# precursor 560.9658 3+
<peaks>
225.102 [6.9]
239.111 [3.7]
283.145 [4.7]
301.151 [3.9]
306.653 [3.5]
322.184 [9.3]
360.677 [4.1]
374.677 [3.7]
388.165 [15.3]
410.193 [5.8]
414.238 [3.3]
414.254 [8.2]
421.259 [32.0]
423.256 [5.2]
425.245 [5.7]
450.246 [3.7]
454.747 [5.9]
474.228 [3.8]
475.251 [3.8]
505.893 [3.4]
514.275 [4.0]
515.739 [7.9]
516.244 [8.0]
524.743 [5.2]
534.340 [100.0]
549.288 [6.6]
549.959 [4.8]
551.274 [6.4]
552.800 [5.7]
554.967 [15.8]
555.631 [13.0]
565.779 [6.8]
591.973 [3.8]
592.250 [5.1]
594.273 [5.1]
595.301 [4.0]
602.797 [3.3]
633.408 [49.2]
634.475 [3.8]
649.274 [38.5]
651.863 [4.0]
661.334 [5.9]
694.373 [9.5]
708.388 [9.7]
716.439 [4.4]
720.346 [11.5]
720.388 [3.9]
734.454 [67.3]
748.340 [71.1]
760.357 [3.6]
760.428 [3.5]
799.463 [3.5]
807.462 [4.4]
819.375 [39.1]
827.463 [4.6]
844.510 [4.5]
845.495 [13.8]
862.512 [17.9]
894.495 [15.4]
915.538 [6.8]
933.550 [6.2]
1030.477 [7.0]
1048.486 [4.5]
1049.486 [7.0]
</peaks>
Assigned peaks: 225.102: b2, 301.151: AQT internal, 322.184: y2, 374.677: b7^2, 388.165: b3, 410.193: b8^2, 421.259: y3, 474.228: b9^2, 515.739: b10-H2O^2, 516.244: b10-H2O^2+i, 524.743: b10^2, 534.340: y4, 554.967: precursor-H2O^3, 592.250: b5, 633.408: y5, 649.274: b6, 716.439: y6-H2O, 720.346: a7, 720.388: y13-NH3^2, 734.454: y6, 748.340: b7, 819.375: b8, 844.510: y7-H2O, 845.495: y7-NH3, 862.512: y7, 915.538: y8-H2O, 933.550: y8, 1030.477: b10-H2O, 1048.486: b10
Candidate sequences:
* SHYFGGVAQTVLVFR (confidence 99%)
PTMs: none | Bond coverage: 11 of 14 | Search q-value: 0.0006 | Peptide ends: one end was not made by the enzyme | Order not shown by the fragments: S1-H2, F4-G5, F14-R15

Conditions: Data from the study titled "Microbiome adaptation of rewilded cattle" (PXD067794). Organism: Bos taurus. The sample: material: feces; setting: rewilded free-ranging herd, forest and coastal foraging; extract: microbial cell protein, in-gel tryptic digest. Proteins were subjected to digestion with trypsin. Acquisition instrument: timsTOF Pro.